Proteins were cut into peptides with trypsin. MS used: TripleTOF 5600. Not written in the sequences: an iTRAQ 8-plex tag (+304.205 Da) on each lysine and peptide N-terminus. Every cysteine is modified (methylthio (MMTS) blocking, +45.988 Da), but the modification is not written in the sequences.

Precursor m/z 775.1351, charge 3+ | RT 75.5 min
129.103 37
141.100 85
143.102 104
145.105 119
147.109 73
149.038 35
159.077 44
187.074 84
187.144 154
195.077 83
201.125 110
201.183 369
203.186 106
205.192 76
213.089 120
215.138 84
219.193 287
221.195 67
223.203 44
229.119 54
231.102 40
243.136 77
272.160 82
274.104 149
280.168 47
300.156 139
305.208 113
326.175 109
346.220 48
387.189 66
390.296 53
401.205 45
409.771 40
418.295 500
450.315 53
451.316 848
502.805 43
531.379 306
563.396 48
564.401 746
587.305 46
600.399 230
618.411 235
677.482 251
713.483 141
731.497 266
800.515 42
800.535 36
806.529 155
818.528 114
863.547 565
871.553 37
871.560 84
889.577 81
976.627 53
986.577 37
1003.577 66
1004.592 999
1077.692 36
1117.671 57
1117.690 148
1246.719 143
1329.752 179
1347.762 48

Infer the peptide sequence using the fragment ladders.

Precursor m/z 775.1351 at 3+ works out to 2322.383 Da neutral mass.

In the y series, reading runs from the C-terminus and begins at water plus a proton (19.018):
y1 451.316: +432.298 = K(+304.21)
y2 564.401: +113.085 = L/I
y3 677.482: +113.081 = L/I
y4 806.529: +129.047 = E
y5 863.547: +57.018 = G
y6 976.627: +113.080 = L/I
y7 1077.692: +101.065 = T
Remainder from the last y ion to MH+: 1245.70 = an unresolved gap

b ions, from the N-terminus, starting at a proton (1.007):
b1 418.295: +417.288 = L/I with the terminal +304.21
b2 531.379: +113.084 = L/I
b3 618.411: +87.032 = S
b4 731.497: +113.086 = L/I
b5 818.528: +87.031 = S
b(n) 1004.592: +186.064 = a gap, perhaps W, or A + D, or E + G
b(n) 1117.671: +113.079 = L/I
b(n) 1246.719: +129.048 = E
b(n) 1347.762: +101.043 = T

Putting the steps together: LLSLS[186.064 Da]LETLGELLK. This is not a full sequence. Mass does not tell L from I, so L stands for either.

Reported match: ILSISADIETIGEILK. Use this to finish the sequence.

AD accounts for the 186.064 gap (calc. 186.064).
The whole peptide comes to 2322.387 Da, against 2322.383 measured.

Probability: 99%
Peak identities:
y1	451.316
y2	564.401
y3	677.482
y4	806.529
y5	863.547
y6	976.627
y7	1077.692
b1	418.295
b2	531.379
b3	618.411
b4	731.497
b5	818.528
b7	1004.592
b8	1117.671
b9	1246.719
b10	1347.762
b3-18	600.399
b4-18	713.483
b5-18	800.515
b6-18	871.553
b7-18	986.577
b10-18	1329.752
a1	390.296
int. SA	159.077
int. TI-28	187.144
int. LS	201.125
int. TI	215.138
int. DI	229.119
int. ISA	272.160
int. SAD	274.104
int. ADI	300.156
int. ISAD	387.189